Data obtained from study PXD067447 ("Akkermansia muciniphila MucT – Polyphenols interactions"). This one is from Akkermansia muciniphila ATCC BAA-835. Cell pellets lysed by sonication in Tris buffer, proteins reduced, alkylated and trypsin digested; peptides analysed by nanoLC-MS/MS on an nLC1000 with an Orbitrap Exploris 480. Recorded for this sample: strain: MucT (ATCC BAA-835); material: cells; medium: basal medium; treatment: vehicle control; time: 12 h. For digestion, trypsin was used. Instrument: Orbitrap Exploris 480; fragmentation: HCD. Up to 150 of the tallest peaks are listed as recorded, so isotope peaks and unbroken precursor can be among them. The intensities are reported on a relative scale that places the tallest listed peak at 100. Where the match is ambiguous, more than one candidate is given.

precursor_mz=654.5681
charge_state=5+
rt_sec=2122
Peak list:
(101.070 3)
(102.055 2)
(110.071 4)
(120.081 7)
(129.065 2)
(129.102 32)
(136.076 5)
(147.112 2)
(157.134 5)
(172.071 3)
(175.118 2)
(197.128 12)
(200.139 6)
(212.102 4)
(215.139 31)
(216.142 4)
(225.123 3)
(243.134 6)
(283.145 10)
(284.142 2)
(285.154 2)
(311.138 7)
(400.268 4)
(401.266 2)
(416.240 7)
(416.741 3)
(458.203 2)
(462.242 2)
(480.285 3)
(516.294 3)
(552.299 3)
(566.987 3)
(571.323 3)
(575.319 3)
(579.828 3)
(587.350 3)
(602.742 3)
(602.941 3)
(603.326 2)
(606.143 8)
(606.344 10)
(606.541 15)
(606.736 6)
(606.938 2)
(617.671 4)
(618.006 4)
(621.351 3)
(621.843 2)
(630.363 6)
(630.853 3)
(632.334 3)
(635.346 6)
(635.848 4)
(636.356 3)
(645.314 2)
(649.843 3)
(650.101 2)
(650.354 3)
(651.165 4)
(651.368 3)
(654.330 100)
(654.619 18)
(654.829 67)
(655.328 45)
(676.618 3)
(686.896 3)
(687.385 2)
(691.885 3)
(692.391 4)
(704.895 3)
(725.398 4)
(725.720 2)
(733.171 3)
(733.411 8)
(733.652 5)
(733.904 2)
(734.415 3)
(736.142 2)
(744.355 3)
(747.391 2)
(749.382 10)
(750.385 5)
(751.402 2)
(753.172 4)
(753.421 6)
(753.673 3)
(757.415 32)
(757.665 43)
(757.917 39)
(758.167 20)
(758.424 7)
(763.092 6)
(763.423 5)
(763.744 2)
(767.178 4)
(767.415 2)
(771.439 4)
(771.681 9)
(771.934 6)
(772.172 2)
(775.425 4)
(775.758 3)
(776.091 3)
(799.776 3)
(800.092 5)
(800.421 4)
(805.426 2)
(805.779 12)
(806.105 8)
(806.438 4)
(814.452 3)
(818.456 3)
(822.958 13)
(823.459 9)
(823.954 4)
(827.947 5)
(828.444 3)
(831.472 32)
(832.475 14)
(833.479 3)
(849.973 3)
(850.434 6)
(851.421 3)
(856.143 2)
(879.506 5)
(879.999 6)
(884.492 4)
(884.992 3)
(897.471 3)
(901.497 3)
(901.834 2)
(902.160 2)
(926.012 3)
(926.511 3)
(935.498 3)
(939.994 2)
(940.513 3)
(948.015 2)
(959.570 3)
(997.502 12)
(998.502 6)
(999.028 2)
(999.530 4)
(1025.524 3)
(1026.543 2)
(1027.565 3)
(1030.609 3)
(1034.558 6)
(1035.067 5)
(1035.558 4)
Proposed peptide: ELPNLHLKGLQMHIGSQLTQAKPFLEAVR
Confidence: probable, 90%
Could also be: -
Error: +3.9 ppm
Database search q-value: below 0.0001
Protein match: Diaminopimelate decarboxylase (lysA, B2UQ22)
Organism: Akkermansia muciniphila
Order taken from the database: E1-L2, P3-L5, H6-K8, G9-M12, G15-Q17, P23-F24, L25-V28
Matched peaks:
101.07 Q immonium
102.06 a1
110.07 H immonium
120.08 F immonium
175.12 y1
215.14 a2
216.14 a2 isotope
225.12 b2-H2O
243.13 b2
416.24 y7²⁺
416.74 y7²⁺ isotope
480.29 y8²⁺
571.32 y10-NH3²⁺
579.83 y10²⁺
587.35 y5
606.14 y27⁵⁺
606.34 y27⁵⁺ isotope
606.54 y27⁵⁺ 2nd isotope
606.74 y27⁵⁺ 3rd isotope
621.35 y11-H2O²⁺
621.84 y11-NH3²⁺
630.36 y11²⁺
651.17 p-NH3⁵⁺
651.37 p-NH3⁵⁺ isotope
686.90 y12²⁺
775.43 y21³⁺
775.76 y21³⁺ isotope
776.09 y21³⁺ 2nd isotope
814.45 y7-NH3
822.96 y15²⁺
823.46 y15²⁺ isotope
823.95 y15²⁺ 2nd isotope
831.47 y7
832.48 y7 isotope
833.48 y7 2nd isotope
879.51 y16²⁺
901.50 y24³⁺
901.83 y24³⁺ isotope
939.99 b17-H2O²⁺
940.51 b17-NH3²⁺
948.02 y17²⁺
959.57 y8
1030.61 y9